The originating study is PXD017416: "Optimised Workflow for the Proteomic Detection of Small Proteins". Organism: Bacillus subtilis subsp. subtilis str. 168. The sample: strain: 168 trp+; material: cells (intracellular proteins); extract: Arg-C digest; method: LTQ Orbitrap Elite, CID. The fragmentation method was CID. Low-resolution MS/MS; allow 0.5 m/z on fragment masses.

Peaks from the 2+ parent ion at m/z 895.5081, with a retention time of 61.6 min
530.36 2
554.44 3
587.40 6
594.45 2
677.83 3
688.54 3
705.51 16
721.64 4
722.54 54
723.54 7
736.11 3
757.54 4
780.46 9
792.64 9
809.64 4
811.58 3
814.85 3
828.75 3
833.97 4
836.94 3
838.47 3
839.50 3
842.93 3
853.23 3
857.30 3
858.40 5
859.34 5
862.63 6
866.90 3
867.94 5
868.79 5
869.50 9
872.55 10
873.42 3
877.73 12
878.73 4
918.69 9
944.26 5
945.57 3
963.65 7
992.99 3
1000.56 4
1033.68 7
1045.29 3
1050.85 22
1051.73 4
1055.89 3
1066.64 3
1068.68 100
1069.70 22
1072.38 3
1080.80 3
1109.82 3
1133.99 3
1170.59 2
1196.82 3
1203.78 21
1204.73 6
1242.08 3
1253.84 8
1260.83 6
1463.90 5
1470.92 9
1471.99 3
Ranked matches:
- IVNPLGQPVDGLGPILTS | confident, 99%
Modifications: none
Theoretical neutral mass: 1788.9985 Da
Error: +1.7 ppm
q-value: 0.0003
Neutral mass: 1789.002 Da
Termini: one end was not made by the enzyme
Peak annotations: 530.36 y5, 587.40 y6, 757.54 y8, 872.55 y9, 1068.68 y11, 1196.82 y12, 1253.84 y13, 1463.90 y15, 594.45 b6, 722.54 b7, 918.69 b9, 1033.68 b10, 1203.78 b12, 1260.83 b13, 1470.92 b15, 705.51 b7-NH3, 723.54 b7 M+1, 873.42 y9 M+1, 1069.70 y11 M+1, 1204.73 b12 M+1, 1471.99 b15 M+1